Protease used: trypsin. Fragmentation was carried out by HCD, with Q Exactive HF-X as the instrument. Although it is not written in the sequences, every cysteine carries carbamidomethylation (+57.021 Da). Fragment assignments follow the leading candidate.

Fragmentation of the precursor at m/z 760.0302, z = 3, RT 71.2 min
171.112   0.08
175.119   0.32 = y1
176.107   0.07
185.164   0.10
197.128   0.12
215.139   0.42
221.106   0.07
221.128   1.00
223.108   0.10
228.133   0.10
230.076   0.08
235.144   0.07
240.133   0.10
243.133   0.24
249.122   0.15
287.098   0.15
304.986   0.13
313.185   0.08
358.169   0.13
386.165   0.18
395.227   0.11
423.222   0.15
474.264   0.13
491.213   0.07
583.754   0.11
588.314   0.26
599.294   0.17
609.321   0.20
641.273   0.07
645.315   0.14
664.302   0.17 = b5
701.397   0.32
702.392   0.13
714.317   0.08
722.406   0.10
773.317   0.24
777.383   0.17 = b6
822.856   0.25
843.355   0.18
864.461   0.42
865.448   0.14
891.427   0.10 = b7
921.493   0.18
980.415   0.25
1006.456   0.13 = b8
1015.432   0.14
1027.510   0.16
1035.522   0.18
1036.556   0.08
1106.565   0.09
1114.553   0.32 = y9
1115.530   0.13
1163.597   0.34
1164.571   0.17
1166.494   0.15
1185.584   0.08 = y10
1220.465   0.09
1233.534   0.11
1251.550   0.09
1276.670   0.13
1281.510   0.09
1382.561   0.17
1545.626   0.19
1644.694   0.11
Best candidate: SREYQLNDSAAYYLNSLDR (confidence 0.90)
PTMs: none; Theoretical neutral mass: 2277.0662 Da; Mass error: +1.1 ppm; Backbone bonds with an ion: 7 of 18; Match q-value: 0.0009; Precursor neutral mass: 2277.069 Da; Residues the ladder does not order: S1-Q5, A11-D18